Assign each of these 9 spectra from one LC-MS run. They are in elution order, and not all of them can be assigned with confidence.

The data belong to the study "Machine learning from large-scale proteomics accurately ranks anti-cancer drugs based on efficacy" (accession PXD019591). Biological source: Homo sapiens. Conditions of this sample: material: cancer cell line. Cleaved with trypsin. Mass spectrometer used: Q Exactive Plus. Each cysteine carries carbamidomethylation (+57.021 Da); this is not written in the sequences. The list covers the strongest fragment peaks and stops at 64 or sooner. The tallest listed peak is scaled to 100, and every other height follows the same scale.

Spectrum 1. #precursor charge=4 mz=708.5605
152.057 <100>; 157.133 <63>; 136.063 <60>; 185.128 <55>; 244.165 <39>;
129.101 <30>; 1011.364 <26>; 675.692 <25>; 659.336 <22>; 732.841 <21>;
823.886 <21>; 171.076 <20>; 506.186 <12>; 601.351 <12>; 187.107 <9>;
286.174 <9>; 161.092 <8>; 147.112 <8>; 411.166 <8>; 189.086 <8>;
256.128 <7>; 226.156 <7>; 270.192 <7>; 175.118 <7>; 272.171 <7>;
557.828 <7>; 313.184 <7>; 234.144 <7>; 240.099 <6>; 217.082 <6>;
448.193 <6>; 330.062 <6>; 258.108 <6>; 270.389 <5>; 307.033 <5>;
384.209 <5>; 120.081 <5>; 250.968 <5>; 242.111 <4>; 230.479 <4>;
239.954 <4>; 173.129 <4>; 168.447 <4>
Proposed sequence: LATSSASSQSHTFISSVESECHSS[+79.9663]PK - 55%
What each peak is: 120.08 [imm(F)] | 129.10 [y1-H2O+] | 147.11 [y1+] | 157.13 [a2+] | 185.13 [b2+] | 226.16 [y2-H2O+] | 244.17 [y2+] | 286.17 [b3+] | 313.18 [y3-H3PO4+] | 411.17 [y3+] | 506.19 [y8++] | 1011.36 [y8+]

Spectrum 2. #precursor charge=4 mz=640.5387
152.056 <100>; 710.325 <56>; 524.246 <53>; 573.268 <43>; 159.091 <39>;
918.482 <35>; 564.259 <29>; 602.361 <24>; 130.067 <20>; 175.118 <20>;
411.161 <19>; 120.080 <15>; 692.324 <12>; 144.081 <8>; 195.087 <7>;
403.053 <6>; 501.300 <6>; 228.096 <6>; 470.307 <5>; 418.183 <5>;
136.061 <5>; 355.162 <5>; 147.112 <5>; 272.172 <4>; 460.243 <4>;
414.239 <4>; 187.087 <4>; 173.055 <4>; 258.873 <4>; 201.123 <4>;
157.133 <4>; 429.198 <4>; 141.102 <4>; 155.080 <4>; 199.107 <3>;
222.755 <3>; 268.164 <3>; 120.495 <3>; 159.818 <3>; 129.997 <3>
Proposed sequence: HGTDLWIDNM[+15.9949]SSAVPNHS[+79.9663]PEKK - 85%
What each peak is: 147.11 [y1+] | 159.09 [imm(W)] | 195.09 [b2+] | 268.16 [int(AVP)] | 411.16 [b4+] | 501.30 [y4+] | 524.25 [b5+] | 692.32 [b6-H2O+] | 710.33 [b6+] | 918.48 [y8-H3PO4+]

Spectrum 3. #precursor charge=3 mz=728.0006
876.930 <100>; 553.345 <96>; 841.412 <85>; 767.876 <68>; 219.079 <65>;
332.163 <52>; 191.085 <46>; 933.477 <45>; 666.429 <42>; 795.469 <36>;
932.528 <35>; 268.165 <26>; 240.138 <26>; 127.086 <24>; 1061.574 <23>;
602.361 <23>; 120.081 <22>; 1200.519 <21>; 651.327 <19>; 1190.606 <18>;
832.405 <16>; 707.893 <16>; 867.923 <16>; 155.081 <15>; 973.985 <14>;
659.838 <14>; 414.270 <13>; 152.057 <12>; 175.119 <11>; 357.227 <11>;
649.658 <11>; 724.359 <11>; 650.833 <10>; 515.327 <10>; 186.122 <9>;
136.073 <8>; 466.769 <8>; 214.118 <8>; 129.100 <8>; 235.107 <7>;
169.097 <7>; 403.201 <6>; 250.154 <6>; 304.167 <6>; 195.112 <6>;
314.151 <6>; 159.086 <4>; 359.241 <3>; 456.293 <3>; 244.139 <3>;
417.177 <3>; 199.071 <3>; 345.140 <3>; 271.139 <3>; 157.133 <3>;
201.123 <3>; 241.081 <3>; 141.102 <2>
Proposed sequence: M[+15.9949]ALAFSEQEEHELPVLS[+79.9663]R - 99%
What each peak is: 120.08 [imm(F)] | 155.08 [b2-CH4SO+] | 175.12 [y1+] | 191.09 [a2+] | 219.08 [b2+] | 235.11 [int(FS)] | 244.14 [y2-H3PO4+] | 268.17 [b3-CH4SO+] | 304.17 [a3+] | 314.15 [b3-H2O+] | 332.16 [b3+] | 345.14 [int(SEQ)] | 357.23 [y3-H3PO4+] | 403.20 [b4+] | 456.29 [y4-H3PO4+] | 466.77 [y8-H3PO4++] | 553.35 [y5-H3PO4+] | 651.33 [y5+] | 659.84 [y11-H3PO4++] | 666.43 [y6-H3PO4+] | 724.36 [y12-H3PO4++] | 767.88 [y13-H3PO4++] | 795.47 [y7-H3PO4+] | 841.41 [y14-H3PO4++] | 876.93 [y15-H3PO4++] | 932.53 [y8-H3PO4+] | 933.48 [y16-H3PO4++] | 1061.57 [y9-H3PO4+] | 1190.61 [y10-H3PO4+]

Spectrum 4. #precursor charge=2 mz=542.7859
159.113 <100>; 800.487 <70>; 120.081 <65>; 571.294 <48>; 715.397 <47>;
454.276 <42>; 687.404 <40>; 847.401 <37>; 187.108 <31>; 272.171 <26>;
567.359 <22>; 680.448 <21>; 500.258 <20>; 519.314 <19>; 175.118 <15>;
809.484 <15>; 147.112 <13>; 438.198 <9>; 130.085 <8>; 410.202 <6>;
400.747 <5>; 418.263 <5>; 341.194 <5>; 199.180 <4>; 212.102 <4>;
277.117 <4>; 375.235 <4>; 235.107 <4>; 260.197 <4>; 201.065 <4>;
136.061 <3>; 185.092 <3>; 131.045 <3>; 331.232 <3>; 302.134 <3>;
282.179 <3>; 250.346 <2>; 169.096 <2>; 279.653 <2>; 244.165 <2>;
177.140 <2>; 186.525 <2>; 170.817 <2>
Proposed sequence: SVIS[+79.9663]VTSALK - 99%
What each peak is: 130.09 [y1-NH3+] | 147.11 [y1+] | 159.11 [a2+] | 169.10 [b2-H2O+] | 187.11 [b2+] | 260.20 [y2+] | 282.18 [b3-H2O+] | 331.23 [y3+] | 400.75 [y8-H3PO4++] | 418.26 [y4+] | 519.31 [y5+] | 687.40 [y7-H3PO4+] | 800.49 [y8-H3PO4+]

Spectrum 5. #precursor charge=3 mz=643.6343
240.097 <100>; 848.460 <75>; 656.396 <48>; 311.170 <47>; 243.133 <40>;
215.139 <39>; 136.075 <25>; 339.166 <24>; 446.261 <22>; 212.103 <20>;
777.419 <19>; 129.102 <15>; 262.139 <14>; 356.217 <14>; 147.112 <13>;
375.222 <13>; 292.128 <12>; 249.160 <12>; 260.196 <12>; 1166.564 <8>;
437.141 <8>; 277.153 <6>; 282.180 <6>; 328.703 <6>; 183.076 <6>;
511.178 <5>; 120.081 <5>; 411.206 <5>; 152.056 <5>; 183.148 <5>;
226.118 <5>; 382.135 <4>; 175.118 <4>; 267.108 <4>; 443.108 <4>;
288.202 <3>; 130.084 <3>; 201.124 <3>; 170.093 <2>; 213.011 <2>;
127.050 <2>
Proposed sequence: LEIYQSS[+79.9663]QDEPIALDK - 50% / LEIYQS[+79.9663]SQDEPIALDK - 35% / LEIY[+79.9663]QSSQDEPIALDK - 5%
Positional isomers that this scan does not fully resolve.
What each peak is for the leading candidate: 129.10 [y1-H2O+] | 130.08 [y1-NH3+] | 136.08 [imm(Y)] | 147.11 [y1+] | 215.14 [a2+] | 243.13 [b2+] | 262.14 [y2+] | 282.18 [int(PIA)] | 328.70 [y6++] | 356.22 [b3+] | 375.22 [y3+] | 446.26 [y4+] | 656.40 [y6+]

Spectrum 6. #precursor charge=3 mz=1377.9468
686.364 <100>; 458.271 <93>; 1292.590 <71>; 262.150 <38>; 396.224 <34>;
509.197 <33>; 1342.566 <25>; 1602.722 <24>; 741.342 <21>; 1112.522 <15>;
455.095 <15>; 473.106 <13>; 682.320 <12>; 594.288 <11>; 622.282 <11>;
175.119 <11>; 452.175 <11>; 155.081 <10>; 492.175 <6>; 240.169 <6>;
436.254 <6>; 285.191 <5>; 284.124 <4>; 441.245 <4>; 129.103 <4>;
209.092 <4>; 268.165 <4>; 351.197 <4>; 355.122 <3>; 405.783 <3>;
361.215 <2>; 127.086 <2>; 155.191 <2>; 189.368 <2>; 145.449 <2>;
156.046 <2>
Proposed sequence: [-17.0265]-QNEPGLQTEDVQKPPLQMDNSVFLDDDS[+79.9663]NQPMPVSR - 90%
What each peak is: 127.09 [int(PG-CO)] | 155.08 [int(PG)] | 175.12 [y1+] | 262.15 [y2+] | 268.17 [int(PGL)] | 284.12 [int(EPG)] | 355.12 [b3+] | 361.22 [y3+] | 396.22 [int(PGLQ)] | 436.25 [int(PPLQ)] | 441.25 [y4-NH3+] | 452.18 [b4+] | 458.27 [y4+] | 492.18 [b5-NH3+] | 509.20 [b5+] | 594.29 [a6+] | 622.28 [b6+] | 682.32 [int(PPLQMD)] | 686.36 [y6+] | 1112.52 [y10-H3PO4+] | 1292.59 [y23-H3PO4++] | 1342.57 [y12-H3PO4+] | 1602.72 [y14-H3PO4+]

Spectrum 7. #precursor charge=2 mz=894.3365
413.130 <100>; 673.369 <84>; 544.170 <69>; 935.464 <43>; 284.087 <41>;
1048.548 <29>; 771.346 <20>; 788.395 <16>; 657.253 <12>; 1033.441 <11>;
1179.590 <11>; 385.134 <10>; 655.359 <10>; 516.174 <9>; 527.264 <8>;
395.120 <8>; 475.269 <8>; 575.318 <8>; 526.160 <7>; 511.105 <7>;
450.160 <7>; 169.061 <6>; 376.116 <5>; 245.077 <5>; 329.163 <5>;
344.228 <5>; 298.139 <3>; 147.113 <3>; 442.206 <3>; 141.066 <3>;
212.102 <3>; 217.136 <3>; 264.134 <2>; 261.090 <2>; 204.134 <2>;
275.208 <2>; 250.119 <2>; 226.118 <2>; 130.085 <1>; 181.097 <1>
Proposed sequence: [+42.0106]-S[+79.9663]GDEMIFDPTMS[+79.9663]KK - 99%
What each peak is: 130.09 [y1-NH3+] | 147.11 [y1+] | 169.06 [b2-H3PO4+] | 245.08 [int(DE)] | 261.09 [int(EM)] | 275.21 [y2+] | 284.09 [b3-H3PO4+] | 344.23 [y3-H3PO4+] | 376.12 [int(DEM)] | 413.13 [b4-H3PO4+] | 442.21 [y3+] | 475.27 [y4-H3PO4+] | 511.11 [b4+] | 544.17 [b5-H3PO4+] | 657.25 [b6-H3PO4+] | 673.37 [y6-H3PO4+] | 771.35 [y6+] | 788.40 [y7-H3PO4+] | 935.46 [y8-H3PO4+] | 1033.44 [y8+] | 1048.55 [y9-H3PO4+] | 1179.59 [y10-H3PO4+]

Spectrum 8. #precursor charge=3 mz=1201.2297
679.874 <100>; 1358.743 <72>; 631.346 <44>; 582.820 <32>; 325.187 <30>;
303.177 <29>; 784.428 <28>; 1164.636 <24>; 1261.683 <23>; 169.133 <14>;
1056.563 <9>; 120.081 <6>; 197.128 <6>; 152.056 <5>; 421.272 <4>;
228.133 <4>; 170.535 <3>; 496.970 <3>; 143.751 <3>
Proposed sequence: FQNS[+79.9663]SVEDDDDVVFIEPVQPPPPSVPVVADQR - 30% / FQNSS[+79.9663]VEDDDDVVFIEPVQPPPPSVPVVADQR - 30%
Positional isomers that this scan does not fully resolve.
What each peak is for the leading candidate: 120.08 [imm(F)] | 169.13 [int(PV-CO)] | 197.13 [int(PV)] | 228.13 [int(VQ)] | 303.18 [y2+] | 325.19 [int(PVQ)] | 582.82 [y11++] | 631.35 [y12++] | 679.87 [y13++] | 784.43 [y7+] | 1164.64 [y11+] | 1261.68 [y12+] | 1358.74 [y13+]

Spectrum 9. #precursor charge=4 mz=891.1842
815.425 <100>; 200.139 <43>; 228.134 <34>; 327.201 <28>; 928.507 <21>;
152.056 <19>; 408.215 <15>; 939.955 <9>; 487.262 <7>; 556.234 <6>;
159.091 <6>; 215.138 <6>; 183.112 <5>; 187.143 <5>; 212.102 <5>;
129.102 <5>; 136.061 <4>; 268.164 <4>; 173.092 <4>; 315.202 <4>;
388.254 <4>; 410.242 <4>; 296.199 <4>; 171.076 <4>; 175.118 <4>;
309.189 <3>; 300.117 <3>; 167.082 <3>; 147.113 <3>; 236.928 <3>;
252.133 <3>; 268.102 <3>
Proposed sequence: NLVTLATATTDAAQTLALAQDHS[+79.9663]MDIPSQDQLK - 45%
What each peak is: 129.10 [y1-H2O+] | 147.11 [y1+] | 173.09 [int(AT)] | 187.14 [int(TL-CO)] | 200.14 [a2+] | 215.14 [int(TL)] | 228.13 [b2+] | 309.19 [b3-H2O+] | 327.20 [b3+] | 388.25 [y3+] | 408.22 [y7++] | 410.24 [b4-H2O+] | 556.23 [int(PSQDQ)] | 815.43 [y7+] | 928.51 [y8+] | 939.96 [y17-H3PO4++]